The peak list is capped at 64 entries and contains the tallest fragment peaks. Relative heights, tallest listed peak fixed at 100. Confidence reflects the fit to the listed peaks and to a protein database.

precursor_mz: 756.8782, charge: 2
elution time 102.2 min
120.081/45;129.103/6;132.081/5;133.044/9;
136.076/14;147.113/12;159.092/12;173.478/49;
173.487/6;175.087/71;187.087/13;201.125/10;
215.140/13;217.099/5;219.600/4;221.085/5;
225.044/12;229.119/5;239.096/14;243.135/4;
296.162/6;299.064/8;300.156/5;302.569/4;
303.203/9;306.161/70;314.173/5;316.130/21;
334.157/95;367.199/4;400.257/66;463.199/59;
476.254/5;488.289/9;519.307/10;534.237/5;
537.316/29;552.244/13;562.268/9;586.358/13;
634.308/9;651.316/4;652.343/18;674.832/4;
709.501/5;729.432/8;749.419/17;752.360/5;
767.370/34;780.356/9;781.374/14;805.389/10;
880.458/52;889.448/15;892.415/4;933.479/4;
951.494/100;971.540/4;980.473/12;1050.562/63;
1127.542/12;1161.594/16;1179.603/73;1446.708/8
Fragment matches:
y1 +K 147.113
y3 +GV 303.203
y4 +P 400.257
y5 +H 537.316
y6 +D 652.343
y7 +D 767.370
y8 +L 880.458
y9 +A 951.494
y9²⁺ 476.254
y10 +V 1050.562
y11 +E 1179.603
b2 +FW 334.157
b3 +E 463.199
b4 +V 562.268
y1-H2O 129.103
y9-H2O 933.479
y11-H2O 1161.594
a2 306.161
int(EV-CO) 201.125
int(EV) 229.119
int(EVA) 300.156
int(WE) 316.130
F immonium 120.081
W immonium 159.092
Interpretation: FWEVALDDHPGVK
Match confidence: very strong
PTMs: none | Chemical formula: C71H101N17O20 | Error: +0.6 ppm | Share of listed intensity explained: 65% | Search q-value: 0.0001 | Protein's organism: Nitratidesulfovibrio vulgaris

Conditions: The sample was obtained from Nitratidesulfovibrio vulgaris str. Hildenborough. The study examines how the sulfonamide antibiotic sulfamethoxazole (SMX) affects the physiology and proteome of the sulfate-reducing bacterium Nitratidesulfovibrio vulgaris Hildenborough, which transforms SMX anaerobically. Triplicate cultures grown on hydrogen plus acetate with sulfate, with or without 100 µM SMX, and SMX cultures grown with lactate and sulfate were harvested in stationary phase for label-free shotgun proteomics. Sample details: strain: Hildenborough DSM 644; material: whole cell pellet; treatment: no sulfamethoxazole; dose: 0 µM; medium: hydrogen, acetate, sulfate; time: day 31, late stationary phase; extract: tryptic digest of crude extract. Digestion was done with trypsin. Fragmentation was carried out by HCD, with Orbitrap Fusion as the instrument.